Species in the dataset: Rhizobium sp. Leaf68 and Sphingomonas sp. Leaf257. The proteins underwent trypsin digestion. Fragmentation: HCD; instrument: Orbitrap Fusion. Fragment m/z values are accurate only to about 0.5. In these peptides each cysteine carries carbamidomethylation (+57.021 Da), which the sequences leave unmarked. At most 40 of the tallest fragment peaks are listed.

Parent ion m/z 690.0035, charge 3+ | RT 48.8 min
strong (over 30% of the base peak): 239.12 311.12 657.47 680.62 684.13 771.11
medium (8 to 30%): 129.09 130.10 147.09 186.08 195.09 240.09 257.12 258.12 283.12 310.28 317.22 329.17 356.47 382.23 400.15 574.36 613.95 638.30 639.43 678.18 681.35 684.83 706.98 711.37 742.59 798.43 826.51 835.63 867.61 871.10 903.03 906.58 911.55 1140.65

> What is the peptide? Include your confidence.
QGAAAEGAVSGEELSHAADAVK, probability 99%

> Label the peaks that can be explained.
y1 +K	147.09
y3 +AV	317.22
y6 +AAD	574.36
y7 +H	711.37
y7^2	356.47
y8 +S	798.43
y9 +L	911.55
y12^2 +GEE	613.95
y13^2 +S	657.47
y14^2 +V	706.98
y15^2 +A	742.59
y16^2 +G	771.11
y17^2 +E	835.63
y18^2 +A	871.10
y19^2 +A	906.58
b2 +QG	186.08
b3 +A	257.12
y1-NH3	130.10
y17-H2O^2	826.51
b3-H2O	239.12
b4-NH3	311.12
b5-NH3	382.23
b8-H2O	638.30
b19-H2O^2	867.61
b20-H2O^2	903.03
y1-H2O or b3^2	129.09
prec-H2O^3	684.13

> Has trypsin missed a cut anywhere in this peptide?
There are none.

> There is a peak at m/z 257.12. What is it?
Peak m/z 257.12 -> b3: the first 3 residues (QGA), charge 1+.

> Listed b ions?
b2 and b3.

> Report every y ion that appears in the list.
y1, y3, y6, y7, y8, y9, y12, y13, y14, y15, y16, y17, y18 and y19.